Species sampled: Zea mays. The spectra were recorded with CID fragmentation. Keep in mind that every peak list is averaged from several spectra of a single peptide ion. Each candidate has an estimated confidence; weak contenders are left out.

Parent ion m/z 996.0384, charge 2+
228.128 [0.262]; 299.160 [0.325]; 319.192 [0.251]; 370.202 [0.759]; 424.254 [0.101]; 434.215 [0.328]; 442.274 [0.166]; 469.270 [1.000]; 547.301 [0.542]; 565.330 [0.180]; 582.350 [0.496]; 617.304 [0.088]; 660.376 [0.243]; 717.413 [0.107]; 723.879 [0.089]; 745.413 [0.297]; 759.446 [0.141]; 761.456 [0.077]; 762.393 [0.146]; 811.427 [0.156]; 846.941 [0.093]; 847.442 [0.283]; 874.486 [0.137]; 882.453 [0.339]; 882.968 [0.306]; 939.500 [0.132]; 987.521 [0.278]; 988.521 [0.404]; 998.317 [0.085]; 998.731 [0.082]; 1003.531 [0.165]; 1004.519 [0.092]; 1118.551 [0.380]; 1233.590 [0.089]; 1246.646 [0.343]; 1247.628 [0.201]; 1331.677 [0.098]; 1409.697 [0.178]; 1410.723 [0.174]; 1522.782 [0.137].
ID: NLAAVIYKDEDVIIDTAK
How sure: 0.99
Modifications: none
Elemental formula: C89H147N21O30
Monoisotopic mass: 1990.0623 Da
Bond coverage: 14 of 17
Residues whose order the peaks leave open: N1-L2, T16-K18
Interpreted peaks: 319.192 -> y3, 434.215 -> y4, 547.301 -> y5, 660.376 -> y6, 759.446 -> y7, 874.486 -> y8, 1003.531 -> y9, 1118.551 -> y10, 1246.646 -> y11, 1409.697 -> y12, 1522.782 -> y13, 811.427 -> y14²⁺, 846.941 -> y15²⁺, 882.453 -> y16²⁺, 228.128 -> b2, 299.160 -> b3, 370.202 -> b4, 469.270 -> b5, 582.350 -> b6, 745.413 -> b7, 988.521 -> b9, 1331.677 -> b12, 565.330 -> b6-NH3, 717.413 -> a7, 987.521 -> prec-NH3²⁺, 882.968 -> y16²⁺ 13C, 1004.519 -> y9 13C, 1410.723 -> y12 13C